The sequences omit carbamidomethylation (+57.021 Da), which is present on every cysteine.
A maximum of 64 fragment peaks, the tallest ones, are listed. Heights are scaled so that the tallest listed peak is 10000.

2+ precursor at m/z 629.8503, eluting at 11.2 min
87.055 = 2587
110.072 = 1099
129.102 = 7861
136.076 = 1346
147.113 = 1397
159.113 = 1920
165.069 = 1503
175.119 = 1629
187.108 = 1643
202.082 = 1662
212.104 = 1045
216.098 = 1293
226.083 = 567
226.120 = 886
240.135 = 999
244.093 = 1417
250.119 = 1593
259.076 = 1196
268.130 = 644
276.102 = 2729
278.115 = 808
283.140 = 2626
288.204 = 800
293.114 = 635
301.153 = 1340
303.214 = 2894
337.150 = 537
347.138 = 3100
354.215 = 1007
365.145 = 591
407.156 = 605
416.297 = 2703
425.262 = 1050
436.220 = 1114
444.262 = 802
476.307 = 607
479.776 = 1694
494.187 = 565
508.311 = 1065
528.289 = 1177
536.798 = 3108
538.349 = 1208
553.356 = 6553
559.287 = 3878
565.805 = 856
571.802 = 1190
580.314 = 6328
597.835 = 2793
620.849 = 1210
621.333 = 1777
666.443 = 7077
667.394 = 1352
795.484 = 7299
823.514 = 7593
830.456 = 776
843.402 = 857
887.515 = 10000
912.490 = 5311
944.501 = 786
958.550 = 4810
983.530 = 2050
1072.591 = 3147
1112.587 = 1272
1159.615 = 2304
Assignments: 129.102 -> y1-H2O+; 795.484 -> y6+; 666.443 -> y5+; 553.356 -> y4+; 580.314 -> y9++; 958.550 -> y7+; 1072.591 -> y8+; 536.798 -> y8++; 303.214 -> y2+; 416.297 -> y3+; 283.140 -> b3-H2O+; 87.055 -> imm N; 1159.615 -> y9+; 159.113 -> a2+; 621.333 -> p-NH3++; 479.776 -> y7++; 202.082 -> int(SN); 187.108 -> b2+; 250.119 -> int(NY-CO); 147.113 -> y1+; 136.076 -> imm Y; 301.153 -> b3+; 1112.587 -> b9+; 620.849 -> p-H2O++; 571.802 -> y9-NH3++; 528.289 -> y8-NH3++; 110.072 -> imm H; 843.402 -> b7+; 278.115 -> int(NY); 293.114 -> int(YE); 407.156 -> int(NYE); 365.145 -> int(SNY); 494.187 -> int(SNYE)
Peptide candidates:
1) VSNYELHIRK | very high
PTMs: none
Formula: C56H91N17O16
Calculated mass: 1257.6830 Da
Error: +2.4 ppm
Bonds covered: 9 of 9
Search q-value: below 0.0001
Protein: Aspartate--tRNA ligase, cytoplasmic (SMACR_00193, A0A8S9A0Y6)
Organism: Sordaria macrospora
Neutral mass: 1257.686 Da
Order taken from the database: none
Probable co-eluting peptide: M[+15.9949]QAPQKPWEK, 2+, precursor 629.82. Ions: 276.102 -> b2+; 347.138 -> b3+; 559.287 -> y4+; 912.490 -> y7+; 983.530 -> y8+

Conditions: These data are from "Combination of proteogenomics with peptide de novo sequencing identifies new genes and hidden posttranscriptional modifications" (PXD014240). The sample was prepared from Sordaria macrospora. Sample details: strain: R19027 (wild type); genotype: wild type; genome: PRJNA391581; material: mycelium; time: 7 days; medium: BMM liquid medium; method: trypsin digestion, pH 8. The protease used was trypsin.